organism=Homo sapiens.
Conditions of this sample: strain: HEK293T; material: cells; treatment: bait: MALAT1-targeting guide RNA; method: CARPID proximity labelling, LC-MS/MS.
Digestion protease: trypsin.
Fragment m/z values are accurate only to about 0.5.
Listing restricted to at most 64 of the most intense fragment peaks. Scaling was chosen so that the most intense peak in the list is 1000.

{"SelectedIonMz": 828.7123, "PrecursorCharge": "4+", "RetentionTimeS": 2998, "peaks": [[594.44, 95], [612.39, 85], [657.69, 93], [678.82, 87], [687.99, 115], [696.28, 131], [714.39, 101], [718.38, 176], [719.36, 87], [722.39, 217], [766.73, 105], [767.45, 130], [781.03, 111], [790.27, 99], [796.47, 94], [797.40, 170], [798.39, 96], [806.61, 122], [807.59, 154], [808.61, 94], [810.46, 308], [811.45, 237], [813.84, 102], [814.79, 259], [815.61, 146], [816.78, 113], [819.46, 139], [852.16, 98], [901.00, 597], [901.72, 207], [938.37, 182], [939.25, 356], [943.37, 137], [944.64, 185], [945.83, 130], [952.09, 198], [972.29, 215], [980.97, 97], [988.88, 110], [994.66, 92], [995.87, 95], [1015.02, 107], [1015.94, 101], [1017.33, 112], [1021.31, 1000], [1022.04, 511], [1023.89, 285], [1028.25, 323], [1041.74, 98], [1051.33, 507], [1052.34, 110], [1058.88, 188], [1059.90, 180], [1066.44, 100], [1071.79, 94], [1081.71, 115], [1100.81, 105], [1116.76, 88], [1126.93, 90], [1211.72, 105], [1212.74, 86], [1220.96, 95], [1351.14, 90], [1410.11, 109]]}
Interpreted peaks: {"b5": 612.39, "y6": 696.28, "b14^2": 767.45, "y7": 797.40, "y7 iso1": 798.39, "y25^3": 901.00, "b17^2": 939.25, "y8": 944.64, "y8 iso1": 945.83, "b19^2": 1017.33, "y28^3": 1021.31, "y19^2": 1051.33, "b20^2": 1066.44, "y9": 1081.71, "y20^2": 1100.81, "b11": 1211.72, "b11 iso1": 1212.74}
Likeliest peptide: HIFTIPGQAFVPKPEVDVGVVHFTPLIQ(+0.98)PK
P(correct): 90%
Theoretical neutral mass: 3310.8118 Da
Intensity explained: 37%
Bond coverage: 12 of 29
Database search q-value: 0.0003
Protein: Dimethyladenosine transferase 1, mitochondrial (TFB1M, Q8WVM0)
Taxon: Homo sapiens
Stretches of unproven order: H1-I2, F3-I5, P6-F10, P12-P14, E15-D17, V18-G19, P25-K30